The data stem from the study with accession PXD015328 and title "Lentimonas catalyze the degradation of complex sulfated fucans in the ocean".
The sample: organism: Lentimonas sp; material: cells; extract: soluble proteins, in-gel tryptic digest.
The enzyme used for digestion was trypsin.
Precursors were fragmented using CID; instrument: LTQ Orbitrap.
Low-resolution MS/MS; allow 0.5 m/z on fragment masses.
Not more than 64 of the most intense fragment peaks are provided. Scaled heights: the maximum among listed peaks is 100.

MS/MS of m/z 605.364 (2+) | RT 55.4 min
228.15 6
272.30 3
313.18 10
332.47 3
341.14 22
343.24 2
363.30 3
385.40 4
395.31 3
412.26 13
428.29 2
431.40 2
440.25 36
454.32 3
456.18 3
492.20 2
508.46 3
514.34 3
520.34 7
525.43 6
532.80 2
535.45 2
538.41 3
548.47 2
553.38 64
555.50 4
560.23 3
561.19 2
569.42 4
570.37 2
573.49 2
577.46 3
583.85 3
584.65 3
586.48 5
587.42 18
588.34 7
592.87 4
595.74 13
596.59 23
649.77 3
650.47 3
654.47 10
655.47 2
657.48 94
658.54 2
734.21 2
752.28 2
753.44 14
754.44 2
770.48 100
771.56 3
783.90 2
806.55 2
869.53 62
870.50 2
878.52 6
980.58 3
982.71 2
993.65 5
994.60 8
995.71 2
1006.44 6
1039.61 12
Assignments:
y4 431.40
y5 +E 560.23
y6 +P 657.48
y7 +L 770.48
y8 +V 869.53
y10 +GL 1039.61
y10++ 520.34
b3 +AVG 228.15
b4 +L 341.14
b5 +V 440.25
b6 +L 553.38
b7 +P 650.47
b9 +EV 878.52
y7-NH3 753.44
b6-H2O 535.45
a4 313.18
a5 412.26
parent-H2O++ 596.59
y6 isotope 658.54
y7-NH3 isotope 754.44
y7 isotope 771.56
y8 isotope 870.50
Peptide call: AVGLVLPEVQGK [99%]
Mods: none
Theoretical neutral mass: 1208.7129 Da
Bonds covered: 8 of 11
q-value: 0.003
Precursor neutral mass: 1208.713 Da
Residues whose order the peaks leave open: A1-V2, Q10-K12